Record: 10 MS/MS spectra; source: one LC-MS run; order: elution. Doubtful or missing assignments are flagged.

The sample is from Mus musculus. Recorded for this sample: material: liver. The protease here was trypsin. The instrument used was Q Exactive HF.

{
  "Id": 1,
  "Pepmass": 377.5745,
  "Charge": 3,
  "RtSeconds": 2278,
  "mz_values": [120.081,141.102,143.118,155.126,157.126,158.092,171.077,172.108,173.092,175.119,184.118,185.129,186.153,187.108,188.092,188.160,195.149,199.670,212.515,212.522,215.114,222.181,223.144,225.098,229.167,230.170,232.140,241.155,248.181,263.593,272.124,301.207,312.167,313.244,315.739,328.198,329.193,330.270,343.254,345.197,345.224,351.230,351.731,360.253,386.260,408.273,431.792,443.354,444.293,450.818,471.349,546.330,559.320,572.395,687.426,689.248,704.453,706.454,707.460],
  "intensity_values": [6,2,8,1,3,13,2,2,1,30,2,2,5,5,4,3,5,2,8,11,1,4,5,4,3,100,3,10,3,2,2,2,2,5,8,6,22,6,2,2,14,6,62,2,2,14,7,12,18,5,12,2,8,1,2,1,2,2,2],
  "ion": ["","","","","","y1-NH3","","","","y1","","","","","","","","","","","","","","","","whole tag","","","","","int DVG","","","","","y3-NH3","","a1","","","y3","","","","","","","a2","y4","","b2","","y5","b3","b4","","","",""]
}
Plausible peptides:
- K[TMT6plex]LTDVGIR (prob. 65%)
- [TMT6plex]-KLTDVGIR (prob. 10%)
The doubt is over which residue is modified.
Neutral mass: 1129.702 Da

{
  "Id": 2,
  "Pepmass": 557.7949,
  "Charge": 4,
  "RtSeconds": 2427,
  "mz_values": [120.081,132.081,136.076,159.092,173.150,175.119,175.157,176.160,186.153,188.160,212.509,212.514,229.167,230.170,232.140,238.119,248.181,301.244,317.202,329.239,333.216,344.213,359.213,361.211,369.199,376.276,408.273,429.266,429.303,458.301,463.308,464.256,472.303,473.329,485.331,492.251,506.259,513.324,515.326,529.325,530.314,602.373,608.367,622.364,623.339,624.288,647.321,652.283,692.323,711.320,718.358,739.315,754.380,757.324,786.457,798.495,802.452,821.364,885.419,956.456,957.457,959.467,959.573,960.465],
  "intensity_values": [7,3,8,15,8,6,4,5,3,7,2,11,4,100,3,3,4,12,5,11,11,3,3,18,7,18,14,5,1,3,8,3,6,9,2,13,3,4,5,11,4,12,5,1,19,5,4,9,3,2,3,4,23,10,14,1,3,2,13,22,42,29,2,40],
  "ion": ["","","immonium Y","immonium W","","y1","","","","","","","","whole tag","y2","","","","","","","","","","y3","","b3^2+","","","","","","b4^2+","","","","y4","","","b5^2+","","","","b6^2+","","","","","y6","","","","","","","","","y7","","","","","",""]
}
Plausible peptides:
- [TMT6plex]-K[TMT6plex]IDQNWYEGEHHGR at M+1 (prob. 90%)
Formula: C93[13C]8H149N27[15N]2O28
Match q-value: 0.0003
Protein: Sorbin and SH3 domain-containing protein 2 (Sorbs2, Q3UTJ2)
Neutral mass: 2227.150 Da (M+1 peak)

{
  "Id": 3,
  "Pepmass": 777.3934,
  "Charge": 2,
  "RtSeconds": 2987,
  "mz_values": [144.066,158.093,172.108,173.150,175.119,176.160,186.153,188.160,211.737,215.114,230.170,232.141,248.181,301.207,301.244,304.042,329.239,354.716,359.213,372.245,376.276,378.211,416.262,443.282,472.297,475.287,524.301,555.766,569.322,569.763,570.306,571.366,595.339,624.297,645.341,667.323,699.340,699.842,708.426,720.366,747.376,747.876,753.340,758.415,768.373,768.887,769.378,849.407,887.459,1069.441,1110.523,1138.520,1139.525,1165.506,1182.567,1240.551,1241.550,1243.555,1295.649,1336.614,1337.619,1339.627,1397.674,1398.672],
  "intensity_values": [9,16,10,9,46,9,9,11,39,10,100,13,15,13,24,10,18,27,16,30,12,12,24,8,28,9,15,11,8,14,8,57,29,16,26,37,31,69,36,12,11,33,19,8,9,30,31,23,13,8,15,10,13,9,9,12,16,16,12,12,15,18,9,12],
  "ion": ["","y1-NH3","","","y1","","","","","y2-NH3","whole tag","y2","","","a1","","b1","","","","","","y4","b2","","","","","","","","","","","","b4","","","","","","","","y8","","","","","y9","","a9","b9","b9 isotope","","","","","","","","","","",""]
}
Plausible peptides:
- [TMT6plex]-VNSDEVGGEALGR with a sodium ion in place of a proton (+21.982 Da) (unlocalised) (prob. 90%)
Neutral mass: 1552.772 Da

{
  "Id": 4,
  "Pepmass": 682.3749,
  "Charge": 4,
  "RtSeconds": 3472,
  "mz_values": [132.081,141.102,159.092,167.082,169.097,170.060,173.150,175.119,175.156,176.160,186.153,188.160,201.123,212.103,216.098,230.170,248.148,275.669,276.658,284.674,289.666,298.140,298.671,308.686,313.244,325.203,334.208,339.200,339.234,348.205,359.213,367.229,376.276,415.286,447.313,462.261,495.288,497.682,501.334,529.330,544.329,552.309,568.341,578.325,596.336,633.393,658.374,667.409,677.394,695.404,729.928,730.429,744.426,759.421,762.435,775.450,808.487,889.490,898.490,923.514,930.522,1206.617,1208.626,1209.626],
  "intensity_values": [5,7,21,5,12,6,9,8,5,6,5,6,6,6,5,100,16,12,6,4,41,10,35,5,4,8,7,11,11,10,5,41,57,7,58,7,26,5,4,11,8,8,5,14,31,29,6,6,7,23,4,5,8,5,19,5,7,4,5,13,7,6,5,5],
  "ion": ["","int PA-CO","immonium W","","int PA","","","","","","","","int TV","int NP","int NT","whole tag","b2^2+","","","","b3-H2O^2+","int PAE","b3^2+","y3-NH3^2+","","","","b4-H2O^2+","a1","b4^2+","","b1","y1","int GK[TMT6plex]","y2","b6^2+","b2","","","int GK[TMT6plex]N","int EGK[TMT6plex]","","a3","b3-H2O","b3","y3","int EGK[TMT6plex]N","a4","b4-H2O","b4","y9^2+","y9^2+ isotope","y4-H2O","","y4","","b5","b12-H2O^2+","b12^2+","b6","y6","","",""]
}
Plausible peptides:
- [TMT6plex]-HQTVLDNTEGK[TMT6plex]NPAEWAK[TMT6plex] at M+1 (prob. 75%)
- [TMT6plex]-HQTVLDN[Deamidated]TEGK[TMT6plex]NPAEWAK[TMT6plex] (prob. 10%)
Neutral mass: 2725.470 Da (M+1 peak)

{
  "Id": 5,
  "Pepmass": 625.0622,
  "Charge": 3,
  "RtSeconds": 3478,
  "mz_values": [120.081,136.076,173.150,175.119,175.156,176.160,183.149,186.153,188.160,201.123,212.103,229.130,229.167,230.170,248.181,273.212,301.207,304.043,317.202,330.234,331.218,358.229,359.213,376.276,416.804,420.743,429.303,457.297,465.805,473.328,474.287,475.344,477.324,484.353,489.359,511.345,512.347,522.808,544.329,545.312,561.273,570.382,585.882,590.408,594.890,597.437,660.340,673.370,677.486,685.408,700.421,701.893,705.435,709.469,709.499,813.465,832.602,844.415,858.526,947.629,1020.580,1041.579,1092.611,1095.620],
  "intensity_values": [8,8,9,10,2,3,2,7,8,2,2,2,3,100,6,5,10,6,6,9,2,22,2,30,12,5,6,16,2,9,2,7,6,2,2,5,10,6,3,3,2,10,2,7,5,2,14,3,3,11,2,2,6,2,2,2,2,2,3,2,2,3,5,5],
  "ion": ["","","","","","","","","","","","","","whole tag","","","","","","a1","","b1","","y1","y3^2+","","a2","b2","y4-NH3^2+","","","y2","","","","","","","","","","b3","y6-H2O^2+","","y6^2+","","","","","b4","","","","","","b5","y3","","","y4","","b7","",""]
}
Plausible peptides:
- [TMT6plex]-QVLN[Deamidated]QIDK[TMT6plex]VK[TMT6plex] (prob. 99%)
Formula: C76[13C]12H152N17[15N]3O23
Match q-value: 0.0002
Protein: Alpha-2-HS-glycoprotein (Ahsg, P29699)
Neutral mass: 1872.165 Da

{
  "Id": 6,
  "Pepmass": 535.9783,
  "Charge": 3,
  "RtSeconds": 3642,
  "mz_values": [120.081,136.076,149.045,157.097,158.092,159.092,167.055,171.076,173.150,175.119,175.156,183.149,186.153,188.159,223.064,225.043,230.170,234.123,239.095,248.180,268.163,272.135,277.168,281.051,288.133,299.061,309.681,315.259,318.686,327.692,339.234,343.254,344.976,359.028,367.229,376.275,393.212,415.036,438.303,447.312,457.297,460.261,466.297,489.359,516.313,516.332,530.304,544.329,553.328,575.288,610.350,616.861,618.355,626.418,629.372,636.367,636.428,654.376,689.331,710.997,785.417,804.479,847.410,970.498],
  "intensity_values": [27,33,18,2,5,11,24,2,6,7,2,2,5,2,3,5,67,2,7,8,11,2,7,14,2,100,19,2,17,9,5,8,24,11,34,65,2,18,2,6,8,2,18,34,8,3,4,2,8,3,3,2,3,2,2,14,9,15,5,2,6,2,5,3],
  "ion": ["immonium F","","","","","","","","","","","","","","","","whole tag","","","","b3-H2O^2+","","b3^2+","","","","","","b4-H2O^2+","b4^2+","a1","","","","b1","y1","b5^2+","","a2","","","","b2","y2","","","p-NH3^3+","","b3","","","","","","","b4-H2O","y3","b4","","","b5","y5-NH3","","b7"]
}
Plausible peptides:
- [TMT6plex]-HVSTMANFLK[TMT6plex] (prob. 99%)
Formula: C67[13C]8H122N16[15N]2O18S
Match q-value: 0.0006
Protein: Drebrin-like protein (Dbnl, Q62418)
Neutral mass: 1604.913 Da
Specificity: one end was not made by the enzyme

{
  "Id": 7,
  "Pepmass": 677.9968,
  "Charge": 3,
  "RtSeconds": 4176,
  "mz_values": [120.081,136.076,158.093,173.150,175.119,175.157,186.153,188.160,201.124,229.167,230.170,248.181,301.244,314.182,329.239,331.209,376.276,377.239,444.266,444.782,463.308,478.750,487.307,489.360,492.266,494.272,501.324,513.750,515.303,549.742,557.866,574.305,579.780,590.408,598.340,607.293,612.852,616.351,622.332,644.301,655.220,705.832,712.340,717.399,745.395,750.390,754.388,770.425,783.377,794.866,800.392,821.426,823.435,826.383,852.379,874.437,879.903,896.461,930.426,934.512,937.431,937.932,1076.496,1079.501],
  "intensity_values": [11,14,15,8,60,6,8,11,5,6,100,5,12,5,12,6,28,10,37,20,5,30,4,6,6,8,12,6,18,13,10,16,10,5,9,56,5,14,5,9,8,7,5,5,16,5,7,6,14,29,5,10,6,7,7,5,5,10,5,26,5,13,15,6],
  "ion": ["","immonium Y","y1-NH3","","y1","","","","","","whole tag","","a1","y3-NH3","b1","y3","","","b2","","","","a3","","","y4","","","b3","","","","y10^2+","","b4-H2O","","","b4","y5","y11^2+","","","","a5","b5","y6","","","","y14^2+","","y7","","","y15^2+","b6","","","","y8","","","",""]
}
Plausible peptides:
- [TMT6plex]-VDATEESDLAQQYGVR, carrying a sodium ion in place of a proton (+21.982 Da) at an undetermined site (prob. 90%)
Protein: Protein disulfide-isomerase (P4hb, P09103)
Neutral mass: 2030.969 Da

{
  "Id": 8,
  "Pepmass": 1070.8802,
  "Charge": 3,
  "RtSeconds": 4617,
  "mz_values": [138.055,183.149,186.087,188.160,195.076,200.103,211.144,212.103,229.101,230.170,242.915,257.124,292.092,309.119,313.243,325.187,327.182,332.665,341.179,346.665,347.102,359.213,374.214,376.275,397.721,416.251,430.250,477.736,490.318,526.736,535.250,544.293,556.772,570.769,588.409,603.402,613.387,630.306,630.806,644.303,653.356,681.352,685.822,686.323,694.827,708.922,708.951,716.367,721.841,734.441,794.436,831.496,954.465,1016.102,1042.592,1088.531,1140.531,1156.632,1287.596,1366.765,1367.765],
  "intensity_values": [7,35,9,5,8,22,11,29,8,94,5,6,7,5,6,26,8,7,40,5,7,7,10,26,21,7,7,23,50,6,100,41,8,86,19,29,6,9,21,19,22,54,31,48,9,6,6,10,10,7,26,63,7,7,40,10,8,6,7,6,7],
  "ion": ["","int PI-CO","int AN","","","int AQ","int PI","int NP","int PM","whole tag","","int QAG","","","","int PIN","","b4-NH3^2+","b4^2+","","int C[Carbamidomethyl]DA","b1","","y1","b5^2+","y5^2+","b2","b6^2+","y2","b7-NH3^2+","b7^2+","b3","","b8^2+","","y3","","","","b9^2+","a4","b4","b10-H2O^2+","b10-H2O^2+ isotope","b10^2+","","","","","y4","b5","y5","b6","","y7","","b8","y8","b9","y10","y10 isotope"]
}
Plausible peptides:
- [TMT6plex]-EANHLC[Carbamidomethyl]DAFTAQAGQPINPNPMLNK[TMT6plex] at M+1 (prob. 98%)
Formula: C133[13C]8H223N37[15N]2O42S2
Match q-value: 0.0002
Protein: Cytochrome P450 2D9 (Cyp2d9, P11714)
Neutral mass: 3209.619 Da (M+1 peak)

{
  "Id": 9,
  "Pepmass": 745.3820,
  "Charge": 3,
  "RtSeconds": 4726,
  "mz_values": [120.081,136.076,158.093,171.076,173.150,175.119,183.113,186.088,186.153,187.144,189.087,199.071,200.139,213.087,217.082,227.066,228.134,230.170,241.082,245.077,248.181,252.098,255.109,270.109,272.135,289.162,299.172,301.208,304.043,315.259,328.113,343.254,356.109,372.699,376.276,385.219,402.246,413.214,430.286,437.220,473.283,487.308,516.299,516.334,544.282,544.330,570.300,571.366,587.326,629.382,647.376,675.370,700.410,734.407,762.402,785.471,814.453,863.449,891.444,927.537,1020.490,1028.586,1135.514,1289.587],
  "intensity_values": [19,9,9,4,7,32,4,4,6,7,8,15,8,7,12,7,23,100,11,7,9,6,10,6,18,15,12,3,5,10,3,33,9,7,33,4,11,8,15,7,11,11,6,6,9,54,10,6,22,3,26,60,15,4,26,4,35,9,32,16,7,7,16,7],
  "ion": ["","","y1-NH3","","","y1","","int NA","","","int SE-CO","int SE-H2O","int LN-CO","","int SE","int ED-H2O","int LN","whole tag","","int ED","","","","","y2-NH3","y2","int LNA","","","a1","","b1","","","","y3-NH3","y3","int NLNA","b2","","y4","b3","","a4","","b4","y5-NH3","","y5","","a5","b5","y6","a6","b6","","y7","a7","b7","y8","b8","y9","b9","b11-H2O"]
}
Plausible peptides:
- [TMT6plex]-LSGGMSEEDATLNLNAINR (prob. 99%)
Formula: C89[13C]4H157N26[15N]O34S
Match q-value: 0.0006
Protein: Fructose-bisphosphate aldolase B (Aldob, Q91Y97)
Neutral mass: 2233.124 Da
Specificity: one end was not made by the enzyme

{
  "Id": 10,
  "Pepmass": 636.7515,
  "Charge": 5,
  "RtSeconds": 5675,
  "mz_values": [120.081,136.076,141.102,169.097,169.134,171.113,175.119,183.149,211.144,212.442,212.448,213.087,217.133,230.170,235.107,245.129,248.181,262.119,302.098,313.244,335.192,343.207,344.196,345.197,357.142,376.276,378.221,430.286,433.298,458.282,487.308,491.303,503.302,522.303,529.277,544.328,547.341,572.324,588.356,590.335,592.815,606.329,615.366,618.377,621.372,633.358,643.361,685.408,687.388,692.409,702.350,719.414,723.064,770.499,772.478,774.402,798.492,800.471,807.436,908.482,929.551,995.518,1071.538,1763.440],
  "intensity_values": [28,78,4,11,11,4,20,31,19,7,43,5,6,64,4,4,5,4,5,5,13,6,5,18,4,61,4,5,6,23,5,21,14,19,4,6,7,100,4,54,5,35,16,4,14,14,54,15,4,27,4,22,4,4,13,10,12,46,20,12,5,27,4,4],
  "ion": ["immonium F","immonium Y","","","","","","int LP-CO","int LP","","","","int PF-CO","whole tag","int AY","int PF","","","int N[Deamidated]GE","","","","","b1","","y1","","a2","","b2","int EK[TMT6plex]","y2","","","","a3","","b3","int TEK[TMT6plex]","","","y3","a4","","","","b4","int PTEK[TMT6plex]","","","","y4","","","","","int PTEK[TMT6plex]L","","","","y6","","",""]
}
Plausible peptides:
- [TMT6plex]-DINAYN[Deamidated]GETPTEK[TMT6plex]LPFPIIDDK[TMT6plex] at M+1 (prob. 50%)
- [TMT6plex]-DINAYNGETPTEK[TMT6plex]LPFPIIDDK[TMT6plex] at M+2 (prob. 40%)
A deamidated peptide is hard to tell from a heavier isotope of the unmodified one.
Protein: Peroxiredoxin-6 (Prdx6, O08709)
Neutral mass: 3178.721 Da (M+1 peak)